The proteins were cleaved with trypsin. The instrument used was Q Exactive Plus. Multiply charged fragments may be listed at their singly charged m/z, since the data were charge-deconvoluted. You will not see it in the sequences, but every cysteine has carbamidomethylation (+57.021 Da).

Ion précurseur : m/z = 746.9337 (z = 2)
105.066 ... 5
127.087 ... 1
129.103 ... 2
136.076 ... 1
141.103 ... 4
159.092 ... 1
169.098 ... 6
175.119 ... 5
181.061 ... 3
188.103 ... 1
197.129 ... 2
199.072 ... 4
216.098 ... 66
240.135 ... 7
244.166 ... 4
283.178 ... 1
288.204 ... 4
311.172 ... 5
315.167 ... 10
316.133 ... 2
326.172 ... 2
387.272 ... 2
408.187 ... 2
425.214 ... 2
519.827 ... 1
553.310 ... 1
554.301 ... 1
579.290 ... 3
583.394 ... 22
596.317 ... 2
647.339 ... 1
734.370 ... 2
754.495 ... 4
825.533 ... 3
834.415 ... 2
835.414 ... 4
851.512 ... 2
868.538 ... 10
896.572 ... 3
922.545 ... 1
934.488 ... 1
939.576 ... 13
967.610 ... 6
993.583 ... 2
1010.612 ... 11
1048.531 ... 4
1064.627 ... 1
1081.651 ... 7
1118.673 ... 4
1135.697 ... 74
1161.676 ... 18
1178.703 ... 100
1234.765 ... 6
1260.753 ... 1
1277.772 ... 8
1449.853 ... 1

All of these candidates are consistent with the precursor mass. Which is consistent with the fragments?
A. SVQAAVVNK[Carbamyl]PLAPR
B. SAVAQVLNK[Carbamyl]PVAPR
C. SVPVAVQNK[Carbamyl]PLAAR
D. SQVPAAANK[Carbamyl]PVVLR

Best fit: D
Ion types: b and y; matched: 3 for A, 1 for B, 1 for C and 13 for D.

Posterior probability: 0.90
Fragment annotation:
| m/z | ion |
|---|---|
| 175.119 | y1+ |
| 288.204 | y2+ |
| 387.272 | y3+ |
| 583.394 | y5+ |
| 754.495 | y6+ |
| 868.538 | y7+ |
| 939.576 | y8+ |
| 1010.612 | y9+ |
| 1081.651 | y10+ |
| 1178.703 | y11+ |
| 1277.772 | y12+ |
| 216.098 | b2+ |
| 315.167 | b3+ |
| 851.512 | y7-NH3+ |
| 922.545 | y8-NH3+ |
| 993.583 | y9-NH3+ |
| 1064.627 | y10-NH3+ |
| 1161.676 | y11-NH3+ |
| 1260.753 | y12-NH3+ |
| 199.072 | b2-NH3+ |
| 188.103 | a2+ |
| 141.103 | int(PA-CO) |
| 169.098 | int(PA) |
| 197.129 | int(VP) |
| 240.135 | int(PAA) |
| 311.172 | int(PAAA) |
| 425.214 | int(PAAAN) |
| 596.317 | int(PAAANK[Carbamyl]) |